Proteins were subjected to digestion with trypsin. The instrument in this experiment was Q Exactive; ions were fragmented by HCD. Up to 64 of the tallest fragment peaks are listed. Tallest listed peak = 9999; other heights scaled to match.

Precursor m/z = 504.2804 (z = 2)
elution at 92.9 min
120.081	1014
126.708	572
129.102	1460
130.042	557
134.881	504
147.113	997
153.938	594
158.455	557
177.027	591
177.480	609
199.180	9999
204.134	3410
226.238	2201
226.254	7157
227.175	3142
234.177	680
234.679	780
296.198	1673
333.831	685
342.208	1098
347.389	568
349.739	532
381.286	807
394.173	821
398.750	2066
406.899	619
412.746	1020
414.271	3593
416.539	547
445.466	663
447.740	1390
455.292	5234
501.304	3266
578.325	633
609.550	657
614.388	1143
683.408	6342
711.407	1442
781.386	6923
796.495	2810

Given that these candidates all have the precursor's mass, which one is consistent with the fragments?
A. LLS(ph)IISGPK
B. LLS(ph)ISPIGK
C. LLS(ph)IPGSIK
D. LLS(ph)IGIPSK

B fits best.

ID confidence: high
Fragment annotation: 147.113 y_1 | 204.134 y_2 | 414.271 y_4 | 501.304 y_5 | 614.388 y_6 | 781.386 y_7 | 447.740 y_8++ | 227.175 b_2 | 394.173 b_3 | 129.102 y_1-H2O | 683.408 y_7-H3PO4 | 342.208 y_7-H3PO4++ | 796.495 y_8-H3PO4 | 398.750 y_8-H3PO4++ | 296.198 b_3-H3PO4 | 199.180 a_2 | 455.292 precursor-H3PO4++